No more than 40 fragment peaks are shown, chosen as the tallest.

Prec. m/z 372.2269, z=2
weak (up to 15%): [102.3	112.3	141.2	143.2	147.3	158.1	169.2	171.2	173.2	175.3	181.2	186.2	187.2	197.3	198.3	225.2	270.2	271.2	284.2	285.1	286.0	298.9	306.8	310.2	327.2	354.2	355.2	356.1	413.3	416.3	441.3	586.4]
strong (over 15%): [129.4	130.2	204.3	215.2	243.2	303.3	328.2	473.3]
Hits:
* [+26.0157]-MIGLVGK - 90%
PTMs: an acetaldehyde adduct on the N-terminus
Cleavages seen: 6 of 6
Order not shown by the fragments: none
Peak annotations: 147.3 (y1); 204.3 (y2); 303.3 (y3); 416.3 (y4); 473.3 (y5); 586.4 (y6); 158.1 (b1); 271.2 (b2); 328.2 (b3); 441.3 (b4); 186.2 (y2-H2O); 310.2 (b3-H2O); 130.2 (a1); 243.2 (a2); 413.3 (a4)

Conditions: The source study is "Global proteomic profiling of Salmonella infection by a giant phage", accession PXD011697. Recorded for this sample: organism: Salmonella enterica serovar Typhimurium; material: cells; medium: M9CA medium with glucose. Digestion protease: trypsin. For these measurements the instrument was Orbitrap Fusion Lumos. The fragment scans are low resolution (about ±0.5 m/z).